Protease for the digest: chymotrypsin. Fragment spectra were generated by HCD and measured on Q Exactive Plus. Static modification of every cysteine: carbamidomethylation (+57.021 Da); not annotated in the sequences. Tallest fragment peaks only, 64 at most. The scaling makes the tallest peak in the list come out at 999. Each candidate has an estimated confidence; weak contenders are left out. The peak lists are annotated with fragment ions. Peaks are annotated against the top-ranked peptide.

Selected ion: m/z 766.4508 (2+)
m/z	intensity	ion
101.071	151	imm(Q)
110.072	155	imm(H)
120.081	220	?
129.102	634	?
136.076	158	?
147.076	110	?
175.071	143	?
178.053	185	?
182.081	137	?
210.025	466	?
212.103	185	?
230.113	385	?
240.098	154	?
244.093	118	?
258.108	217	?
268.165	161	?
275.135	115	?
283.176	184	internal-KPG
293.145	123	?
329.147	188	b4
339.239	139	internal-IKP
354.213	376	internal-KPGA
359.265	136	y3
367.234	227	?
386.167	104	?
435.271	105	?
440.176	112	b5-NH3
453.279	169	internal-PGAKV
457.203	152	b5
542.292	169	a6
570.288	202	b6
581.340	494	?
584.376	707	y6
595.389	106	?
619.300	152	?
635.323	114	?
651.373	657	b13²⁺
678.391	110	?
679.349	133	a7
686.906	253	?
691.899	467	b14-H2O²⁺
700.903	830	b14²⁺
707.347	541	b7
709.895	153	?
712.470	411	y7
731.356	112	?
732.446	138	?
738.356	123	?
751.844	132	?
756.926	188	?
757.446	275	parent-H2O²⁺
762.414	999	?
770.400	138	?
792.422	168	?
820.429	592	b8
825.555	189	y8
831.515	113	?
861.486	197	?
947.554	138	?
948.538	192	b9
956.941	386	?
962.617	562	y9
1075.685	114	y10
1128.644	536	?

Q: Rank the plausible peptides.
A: GGVDQIHIKPGAKVL [high]